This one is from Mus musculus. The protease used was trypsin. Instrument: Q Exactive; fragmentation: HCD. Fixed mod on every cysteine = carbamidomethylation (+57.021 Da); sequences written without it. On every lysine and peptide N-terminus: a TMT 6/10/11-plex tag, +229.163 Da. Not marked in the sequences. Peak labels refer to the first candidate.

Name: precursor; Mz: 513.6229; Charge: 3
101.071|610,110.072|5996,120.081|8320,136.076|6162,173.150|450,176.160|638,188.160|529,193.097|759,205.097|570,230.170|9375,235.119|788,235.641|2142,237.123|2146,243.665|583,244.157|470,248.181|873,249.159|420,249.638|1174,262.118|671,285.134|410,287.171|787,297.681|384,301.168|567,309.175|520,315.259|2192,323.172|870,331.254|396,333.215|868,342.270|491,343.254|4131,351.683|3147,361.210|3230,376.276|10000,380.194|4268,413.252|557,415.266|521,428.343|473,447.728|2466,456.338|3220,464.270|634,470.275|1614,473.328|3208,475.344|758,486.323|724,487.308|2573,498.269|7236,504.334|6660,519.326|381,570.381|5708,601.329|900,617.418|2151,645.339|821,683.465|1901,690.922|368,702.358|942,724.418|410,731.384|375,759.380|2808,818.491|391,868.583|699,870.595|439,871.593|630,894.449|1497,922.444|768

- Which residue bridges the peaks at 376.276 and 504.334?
  Here the gap is 128.058, a match for glutamine (Q) with its residue mass of 128.059.

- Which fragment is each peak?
  immonium Q at 101.071; immonium H at 110.072; immonium F at 120.081; immonium Y at 136.076; internal FG at 205.097; cleaved tag at 230.170; y2-NH3(2+) at 244.157; b2(2+) at 249.638; internal FGG at 262.118; internal HF at 285.134; b3(2+) at 323.172; a1 at 333.215; b4(2+) at 351.683; b1 at 361.210; y1 at 376.276; b5(2+) at 380.194; a2 at 470.275; y2-H2O at 486.323; y2-NH3 at 487.308; b2 at 498.269; y2 at 504.334; y3 at 617.418; b3 at 645.339; b4 at 702.358; a5 at 731.384; b5 at 759.380; a6 at 894.449; b6 at 922.444

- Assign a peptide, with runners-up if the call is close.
  1) MHFGGYIQK (99%)

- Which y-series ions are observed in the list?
  y1, y2 and y3.